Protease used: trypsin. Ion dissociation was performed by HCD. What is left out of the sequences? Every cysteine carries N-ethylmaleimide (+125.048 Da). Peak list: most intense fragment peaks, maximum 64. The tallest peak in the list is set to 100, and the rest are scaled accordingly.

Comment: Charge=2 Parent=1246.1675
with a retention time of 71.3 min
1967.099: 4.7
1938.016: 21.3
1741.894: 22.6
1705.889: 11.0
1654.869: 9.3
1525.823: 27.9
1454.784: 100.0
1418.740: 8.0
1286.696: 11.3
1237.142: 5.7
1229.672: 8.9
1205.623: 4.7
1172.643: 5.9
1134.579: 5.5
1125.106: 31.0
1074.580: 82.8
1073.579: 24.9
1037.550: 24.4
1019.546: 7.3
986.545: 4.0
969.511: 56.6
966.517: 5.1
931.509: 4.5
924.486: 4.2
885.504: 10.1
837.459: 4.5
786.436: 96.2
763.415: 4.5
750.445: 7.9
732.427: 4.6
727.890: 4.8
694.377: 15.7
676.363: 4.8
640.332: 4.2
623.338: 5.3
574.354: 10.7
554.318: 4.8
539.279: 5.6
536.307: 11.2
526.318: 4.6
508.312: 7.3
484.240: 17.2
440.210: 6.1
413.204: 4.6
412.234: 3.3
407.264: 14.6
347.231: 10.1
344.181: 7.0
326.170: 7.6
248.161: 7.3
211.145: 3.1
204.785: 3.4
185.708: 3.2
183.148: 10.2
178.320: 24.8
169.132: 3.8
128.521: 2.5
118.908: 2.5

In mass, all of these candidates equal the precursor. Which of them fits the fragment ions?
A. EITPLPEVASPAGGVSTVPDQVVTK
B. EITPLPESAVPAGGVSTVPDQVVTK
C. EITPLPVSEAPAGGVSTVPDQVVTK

Choose C, EITPLPVSEAPAGGVSTVPDQVVTK. Count the b and y ions that match: 22 for A, 22 for B and 27 for C.

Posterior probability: 98%
Explained peaks: 1454.78 = y15, 786.44 = y7, 1074.58 = y22^2, 969.51 = y20^2, 1125.11 = y23^2, 1525.82 = y16, 1073.58 = y10, 1037.55 = b10, 1741.89 = y18, 1938.02 = y20, 484.24 = int(PVSEA), 407.26 = int(PLPV), 1286.70 = y13, 536.31 = b5-H2O, 1705.89 = b18, 574.35 = y5, 183.15 = int(PL-CO), 885.50 = y8, 347.23 = y3, 1654.87 = y17, 1229.67 = y12, 1418.74 = b15, 750.45 = b7, 326.17 = b3-H2O, 248.16 = y2, 1019.55 = b10-H2O, 344.18 = b3, 440.21 = int(VPDQ), 1172.64 = y11, 539.28 = int(PDQVV), 623.34 = int(PLPVSE), 966.52 = b9, 554.32 = b5, 727.89 = y15^2, 413.20 = int(PVSE), 732.43 = b7-H2O, 763.42 = y16^2, 640.33 = int(PDQVVT), 986.55 = y9, 211.15 = int(PL)